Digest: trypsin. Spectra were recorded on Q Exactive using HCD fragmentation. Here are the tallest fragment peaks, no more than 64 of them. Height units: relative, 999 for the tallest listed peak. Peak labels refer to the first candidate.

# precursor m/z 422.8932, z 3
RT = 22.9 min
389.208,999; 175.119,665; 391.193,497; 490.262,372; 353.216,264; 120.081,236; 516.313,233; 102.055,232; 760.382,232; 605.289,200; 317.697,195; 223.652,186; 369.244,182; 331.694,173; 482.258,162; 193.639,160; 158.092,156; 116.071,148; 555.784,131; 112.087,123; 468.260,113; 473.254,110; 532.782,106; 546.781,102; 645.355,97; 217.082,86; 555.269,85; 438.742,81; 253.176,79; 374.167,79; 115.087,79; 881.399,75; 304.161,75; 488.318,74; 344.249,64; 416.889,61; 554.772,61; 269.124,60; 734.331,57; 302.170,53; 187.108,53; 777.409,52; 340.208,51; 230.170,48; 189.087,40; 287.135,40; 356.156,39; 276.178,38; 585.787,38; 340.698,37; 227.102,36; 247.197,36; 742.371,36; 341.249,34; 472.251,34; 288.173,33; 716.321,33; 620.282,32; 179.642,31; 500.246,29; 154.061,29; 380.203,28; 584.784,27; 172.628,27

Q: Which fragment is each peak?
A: y1 at 175.119, y2 at 304.161, y3 at 391.193, y4 at 490.262, y5 at 605.289, y6 at 734.331, y7 at 881.399, b1^2 at 193.639, b3^2 at 331.694, b4 at 777.409, b4^2 at 389.208, b5^2 at 438.742, b6^2 at 482.258, b7^2 at 546.781, y1-NH3 at 158.092, y2-NH3 at 287.135, y3-NH3 at 374.167, y4-H2O at 472.251, y6-H2O at 716.321, b2-NH3 at 516.313, b3-NH3 at 645.355, b4-NH3 at 760.382, b4-H2O^2 at 380.203, b6-H2O^2 at 473.254, prec-H2O^3 at 416.889, internal VS at 187.108, internal SE-CO at 189.087, internal SE at 217.082, immonium E at 102.055, immonium R-NH3 at 112.087, immonium F at 120.081, intact tag at 230.170

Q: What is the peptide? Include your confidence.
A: (tmt)-RFEDVSER, 0.99